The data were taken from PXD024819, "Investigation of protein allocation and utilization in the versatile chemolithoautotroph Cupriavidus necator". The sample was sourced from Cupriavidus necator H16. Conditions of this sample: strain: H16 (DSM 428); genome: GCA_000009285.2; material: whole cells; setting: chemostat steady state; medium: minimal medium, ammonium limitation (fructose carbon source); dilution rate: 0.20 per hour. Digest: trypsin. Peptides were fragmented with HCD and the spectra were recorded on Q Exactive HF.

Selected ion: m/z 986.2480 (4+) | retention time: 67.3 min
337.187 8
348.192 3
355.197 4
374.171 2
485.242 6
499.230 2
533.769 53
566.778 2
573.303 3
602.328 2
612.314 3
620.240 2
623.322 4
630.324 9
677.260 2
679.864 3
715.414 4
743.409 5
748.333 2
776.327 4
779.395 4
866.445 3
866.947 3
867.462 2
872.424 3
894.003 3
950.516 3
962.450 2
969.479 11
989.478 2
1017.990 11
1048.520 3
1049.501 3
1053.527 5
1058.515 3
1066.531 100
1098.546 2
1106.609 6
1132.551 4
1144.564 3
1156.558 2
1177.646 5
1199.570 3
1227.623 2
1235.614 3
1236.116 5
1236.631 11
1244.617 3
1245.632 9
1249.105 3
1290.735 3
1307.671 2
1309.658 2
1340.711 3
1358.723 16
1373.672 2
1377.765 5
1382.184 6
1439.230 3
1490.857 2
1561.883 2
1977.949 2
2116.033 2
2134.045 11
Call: EATSIHWHGIILPFEMDGVPGISFAGIPPGQTFTYR, probable, 90%
Calculated monoisotopic mass: 3940.9611 Da | Source protein: Copper resistance protein A, multi-copper oxidase (copA, Q0JZ57) | Location: 115-150 | Taxon: Cupriavidus necator | Residues whose order the peaks leave open: E1-H8, G9-I10, P13-E15, M16-D17, P20-G21, I22-S23, G30-R36
What each peak is: {"internal ISF": 348.19, "internal PGIS": 355.20, "internal PFE": 374.17, "y8 2+": 485.24, "y9 2+": 533.77, "b10 2+": 566.78, "internal PGISFA": 573.30, "internal PFEMD": 620.24, "b11 2+": 623.32, "internal PFEMDG": 677.26, "b12 2+": 679.86, "b15 2+": 866.45, "b15 2+ 13C": 866.95, "y7": 872.42, "b8": 962.45, "y8": 969.48, "b17 2+": 989.48, "b18 2+": 1017.99, "y9-H2O": 1048.52, "y9-NH3": 1049.50, "b19-H2O 2+": 1058.52, "y9": 1066.53, "b10": 1132.55, "b21 2+": 1144.56, "b11-H2O": 1227.62, "b23-H2O 2+": 1235.61, "b23-H2O 2+ 13C": 1236.12, "y11": 1236.63, "b23 2+": 1244.62, "b11": 1245.63, "y12": 1307.67, "b12-H2O": 1340.71, "b12": 1358.72, "b26 2+": 1382.18, "b17": 1977.95, "b19-H2O": 2116.03, "b19": 2134.05}